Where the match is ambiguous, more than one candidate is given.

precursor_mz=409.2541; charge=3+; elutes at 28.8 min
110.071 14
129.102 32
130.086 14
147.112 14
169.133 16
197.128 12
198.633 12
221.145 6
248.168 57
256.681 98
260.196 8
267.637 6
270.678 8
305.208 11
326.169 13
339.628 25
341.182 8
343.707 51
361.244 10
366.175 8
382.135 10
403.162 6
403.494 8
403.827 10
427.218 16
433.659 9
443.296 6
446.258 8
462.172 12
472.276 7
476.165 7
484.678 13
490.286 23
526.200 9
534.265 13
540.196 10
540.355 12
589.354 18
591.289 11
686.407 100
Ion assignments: b2^2+ (129.102); y1-NH3 (130.086); y1 (147.112); int. PV-CO (169.133); int. PV (197.128); b4^2+ (221.145); y2 (260.196); b5^2+ (270.678); int. PVE (326.169); y6^2+ (343.707); y3 (361.244); int. PVET (427.218); y4-H2O (472.276); y4 (490.286); b5 (540.355); y5 (589.354); y6 (686.407)
Proposed peptide: KKSPVPVETLK
Confidence in the match: 0.99
Precursor error: -3.0 ppm
Backbone bonds with an ion: 8 of 10
From protein: Leucine-rich repeat flightless-interacting protein 1 (LRRFIP1, Q32MZ4)
Position in protein: 579-589
Measured neutral mass: 1224.740 Da

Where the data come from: The biological material was derived from Homo sapiens. The peptides result from digestion with trypsin. Ion dissociation was performed by HCD.